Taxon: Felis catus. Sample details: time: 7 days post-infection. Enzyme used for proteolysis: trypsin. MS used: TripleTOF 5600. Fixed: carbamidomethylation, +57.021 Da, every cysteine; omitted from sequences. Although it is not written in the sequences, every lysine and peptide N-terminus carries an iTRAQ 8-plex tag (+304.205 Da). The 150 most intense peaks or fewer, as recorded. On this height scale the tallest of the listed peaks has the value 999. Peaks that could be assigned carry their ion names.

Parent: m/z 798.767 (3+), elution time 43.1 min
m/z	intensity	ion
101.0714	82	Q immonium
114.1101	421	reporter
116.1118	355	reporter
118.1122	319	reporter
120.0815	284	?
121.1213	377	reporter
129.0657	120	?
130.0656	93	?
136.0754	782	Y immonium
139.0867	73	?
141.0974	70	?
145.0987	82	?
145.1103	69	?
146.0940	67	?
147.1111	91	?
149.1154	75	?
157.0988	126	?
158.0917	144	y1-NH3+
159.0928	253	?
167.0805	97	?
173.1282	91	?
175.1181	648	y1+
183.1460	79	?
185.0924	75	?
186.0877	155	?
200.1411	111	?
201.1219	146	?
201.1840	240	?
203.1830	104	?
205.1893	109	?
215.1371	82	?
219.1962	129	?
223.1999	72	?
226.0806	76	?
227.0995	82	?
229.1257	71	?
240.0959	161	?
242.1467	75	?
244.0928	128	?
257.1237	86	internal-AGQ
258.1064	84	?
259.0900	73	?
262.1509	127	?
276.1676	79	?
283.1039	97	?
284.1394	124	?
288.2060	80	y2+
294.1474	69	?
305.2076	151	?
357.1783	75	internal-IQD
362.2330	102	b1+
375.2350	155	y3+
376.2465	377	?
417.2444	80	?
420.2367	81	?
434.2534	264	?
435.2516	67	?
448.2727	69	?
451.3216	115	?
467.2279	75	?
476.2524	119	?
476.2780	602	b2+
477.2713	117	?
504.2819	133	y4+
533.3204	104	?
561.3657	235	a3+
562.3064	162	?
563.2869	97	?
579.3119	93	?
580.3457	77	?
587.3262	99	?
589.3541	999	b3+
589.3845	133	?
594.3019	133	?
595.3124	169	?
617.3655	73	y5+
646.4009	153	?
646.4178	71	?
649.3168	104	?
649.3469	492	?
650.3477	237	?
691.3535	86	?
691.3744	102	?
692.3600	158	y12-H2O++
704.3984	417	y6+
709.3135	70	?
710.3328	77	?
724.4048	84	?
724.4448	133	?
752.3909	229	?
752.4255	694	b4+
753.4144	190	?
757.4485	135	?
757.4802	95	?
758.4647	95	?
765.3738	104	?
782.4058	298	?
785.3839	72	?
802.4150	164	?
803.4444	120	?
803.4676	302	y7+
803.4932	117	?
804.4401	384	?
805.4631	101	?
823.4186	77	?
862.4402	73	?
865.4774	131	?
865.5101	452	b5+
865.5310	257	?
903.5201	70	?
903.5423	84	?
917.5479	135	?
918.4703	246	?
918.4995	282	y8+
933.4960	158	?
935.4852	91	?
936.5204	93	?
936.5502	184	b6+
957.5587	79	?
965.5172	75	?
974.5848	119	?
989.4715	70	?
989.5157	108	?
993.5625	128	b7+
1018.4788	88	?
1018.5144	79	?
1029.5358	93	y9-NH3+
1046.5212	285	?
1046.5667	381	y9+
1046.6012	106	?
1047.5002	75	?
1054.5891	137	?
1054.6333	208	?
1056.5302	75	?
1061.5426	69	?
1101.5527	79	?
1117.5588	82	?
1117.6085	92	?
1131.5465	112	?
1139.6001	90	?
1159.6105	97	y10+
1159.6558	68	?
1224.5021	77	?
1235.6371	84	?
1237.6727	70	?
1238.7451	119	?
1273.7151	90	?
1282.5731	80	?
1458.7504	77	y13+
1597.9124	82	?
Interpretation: GNIYLAGQNIQDVSLESLR
Probability: 99%
Mods: only the fixed ones
Formula: C97[13C]7H172N29[15N]O34
Explained intensity: 38%
Backbone bonds with an ion: 17 of 18
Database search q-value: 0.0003
Source protein: Iron-sulfur clusters transporter ABCB7, mitochondrial (ABCB7, A0ABI7VSJ8)
Protein's organism: Felis catus
Apparently also in the isolation window: DLLVTGAYEITDQSGGAGGLR, charge 3, m/z 799.75; its peaks: y7+ 587.3262, y9+ 802.4150, b6+ 903.5423, b7+ 974.5848